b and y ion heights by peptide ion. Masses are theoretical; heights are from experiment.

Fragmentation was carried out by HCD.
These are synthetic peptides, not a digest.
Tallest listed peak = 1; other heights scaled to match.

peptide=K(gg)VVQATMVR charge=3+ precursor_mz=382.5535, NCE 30
175.119 0.580 y1
203.118 0.080 y3^2
221.145 0.030 b3^2
253.641 0.040 y4^2
274.187 0.590 y2
342.214 0.520 b2
405.228 0.740 y3
441.282 0.460 b3
506.276 0.810 y4
569.341 0.120 b4
577.313 1.000 y5
640.378 0.070 b5
705.371 0.510 y6
804.440 0.060 y7

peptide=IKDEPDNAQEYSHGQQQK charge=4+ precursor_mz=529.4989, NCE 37
147.113 0.420 y1
242.186 0.240 b2
275.171 0.160 y2
349.671 0.150 b6^2
357.213 0.130 b3
363.188 0.430 y6^2
403.230 0.090 y3
406.704 0.460 y7^2
442.211 0.090 b8^2
486.256 0.400 b4
488.236 0.390 y8^2
531.289 0.100 y4
552.757 0.480 y9^2
588.310 1.000 y5
616.786 0.170 y10^2
652.294 0.200 b11^2
656.961 0.040 b17^3
698.336 0.370 b6
709.326 0.120 y12^2
725.369 0.410 y6
766.840 0.050 y13^2
812.401 0.800 y7
815.366 0.050 y14^2
883.416 0.180 b8
975.464 0.280 y8
1104.507 0.170 y9

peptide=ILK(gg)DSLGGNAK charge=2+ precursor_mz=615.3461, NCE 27
147.113 0.060 y1
218.150 0.040 y2
227.175 0.240 b2
332.193 0.020 y3
389.214 0.050 y4
446.236 0.240 y5
469.313 0.390 b3
502.262 0.930 y9^2
558.804 0.930 y10^2
584.340 0.070 b4
646.352 0.300 y7
671.372 0.030 b5
761.379 0.900 y8
784.456 0.080 b6
841.478 0.020 b7
1003.517 1.000 y9
1012.542 0.030 b9
1083.579 0.050 b10
1116.601 0.120 y10